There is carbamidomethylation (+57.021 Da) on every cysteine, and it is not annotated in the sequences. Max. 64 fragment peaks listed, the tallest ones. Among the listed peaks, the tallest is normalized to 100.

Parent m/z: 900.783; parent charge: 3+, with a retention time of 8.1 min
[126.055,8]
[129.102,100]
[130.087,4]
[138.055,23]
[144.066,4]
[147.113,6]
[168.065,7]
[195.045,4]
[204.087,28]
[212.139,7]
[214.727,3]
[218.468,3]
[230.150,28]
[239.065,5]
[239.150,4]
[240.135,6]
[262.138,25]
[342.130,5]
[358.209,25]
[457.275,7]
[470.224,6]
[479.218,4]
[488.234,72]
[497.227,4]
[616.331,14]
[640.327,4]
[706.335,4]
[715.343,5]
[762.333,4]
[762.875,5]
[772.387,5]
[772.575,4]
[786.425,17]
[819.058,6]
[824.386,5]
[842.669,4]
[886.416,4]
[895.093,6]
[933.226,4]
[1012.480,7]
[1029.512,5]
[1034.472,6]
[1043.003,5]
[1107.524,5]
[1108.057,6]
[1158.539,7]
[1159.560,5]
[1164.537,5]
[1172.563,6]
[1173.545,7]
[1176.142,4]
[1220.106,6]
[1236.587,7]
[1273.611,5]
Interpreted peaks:
| m/z | ion |
|---|---|
| 129.102 | y1-H2O |
| 488.234 | y4 |
| 230.150 | b2 |
| 262.138 | y2 |
| 358.209 | b3 |
| 786.425 | y7 |
| 616.331 | y5 |
| 212.139 | b2-H2O |
| 1173.545 | b10 |
| 457.275 | b4 |
| 1012.480 | y9-NH3 |
| 1220.106 | b21^2 |
| 895.093 | precursor-NH3^3 |
| 147.113 | y1 |
| 470.224 | y4-H2O |
| 762.875 | b13-H2O^2 |
| 715.343 | b12^2 |
| 1029.512 | y9 |
| 1043.003 | b18^2 |
| 342.130 | internal PED |
| 706.335 | b12-H2O^2 |
| 130.087 | y1-NH3 |
Rank 1: TKQVEKNDDDQKIEQDGIKPEDK 99%
Chemical formula: C112H186N32O45; Monoisotopic mass: 2699.3250 Da; Matched intensity: 65%; Bonds covered: 11 of 22; Organism: Homo sapiens; Observed mass: 2699.327 Da; Order not fixed by the main ion series: T1-K2, E5-D10, Q11-K12, I13-E14, Q15-D16, G17-I18, P20-E21

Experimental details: The sample originates from Homo sapiens. Sample details: run type: fraction series; material: post-mortem brain tissue; clinical group: dementia; fraction: ERLIC fraction 12. Proteins were subjected to digestion with trypsin. The peptide ions were fragmented by HCD.